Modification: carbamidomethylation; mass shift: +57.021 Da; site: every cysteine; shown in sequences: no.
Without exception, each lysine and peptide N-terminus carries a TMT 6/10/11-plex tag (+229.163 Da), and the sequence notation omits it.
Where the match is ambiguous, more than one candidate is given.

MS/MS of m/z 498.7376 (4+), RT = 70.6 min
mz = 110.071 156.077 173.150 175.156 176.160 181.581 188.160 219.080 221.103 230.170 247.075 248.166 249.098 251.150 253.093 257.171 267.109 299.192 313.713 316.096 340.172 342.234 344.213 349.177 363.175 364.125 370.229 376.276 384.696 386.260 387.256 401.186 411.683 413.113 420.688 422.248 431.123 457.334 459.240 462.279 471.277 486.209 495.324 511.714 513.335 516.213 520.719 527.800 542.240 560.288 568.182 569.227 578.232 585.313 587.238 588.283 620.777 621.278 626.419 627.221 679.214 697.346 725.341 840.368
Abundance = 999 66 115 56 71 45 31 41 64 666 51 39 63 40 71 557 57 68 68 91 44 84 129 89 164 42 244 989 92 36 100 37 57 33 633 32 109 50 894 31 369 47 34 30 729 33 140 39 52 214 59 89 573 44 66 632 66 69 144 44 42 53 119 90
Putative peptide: NDEHDMS(ph)DILHK
Certainty: 0.99
Other contenders: none
Modified residues: phosphorylation on S7; Monoisotopic mass: 1990.9225 Da; Explained intensity: 77%; Backbone bonds with an ion: 10 of 11; Species: Plasmodium falciparum; Measured neutral mass: 1990.921 Da; Order taken from the database: S7-D8
Peak assignments: 110.071 [imm H]; 376.276 [y(1)]; 459.240 [b(2)]; 513.335 [y(2)]; 230.170 [tag ion]; 420.688 [b(5)^2+]; 588.283 [b(3)]; 578.232 [b(8)-H3PO4^2+]; 257.171 [y(2)^2+]; 560.288 [a(3)]; 363.175 [b(4)^2+]; 626.419 [y(3)]; 520.719 [b(7)-H3PO4^2+]; 344.213 [b(1)]; 725.341 [b(4)]; 840.368 [b(5)]; 253.093 [internal-HD]; 313.713 [y(3)^2+]; 249.098 [internal-EH-H2O]; 267.109 [internal-EH]; 411.683 [b(5)-H2O^2+]; 697.346 [a(4)]; 247.075 [internal-DM]; 486.209 [b(6)^2+]; 585.313 [y(8)-H3PO4^2+]; 627.221 [b(8)^2+]; 219.080 [internal-DM-CO]; 251.150 [internal-LH]; 527.800 [y(7)-H3PO4^2+]; 495.324 [y(2)-H2O]; 462.279 [y(6)-H3PO4^2+]

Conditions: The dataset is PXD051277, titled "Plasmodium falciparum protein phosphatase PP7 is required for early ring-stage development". The sample originates from Plasmodium falciparum 3D7. Sample conditions: strain: 3D7 DiCre PP7-HA:loxP; material: schizonts (saponin-lysed parasite pellet); medium: RPMI 1640 with Albumax II in human erythrocytes; extract: SMOAC phosphopeptide enrichment, basic reversed-phase fractionation; tmt channels: vehicle (DMSO) vs rapamycin-induced PP7 disruption, 5 each; fraction: fraction 4. The protease here was trypsin. How were the spectra acquired? On Orbitrap Eclipse, using HCD.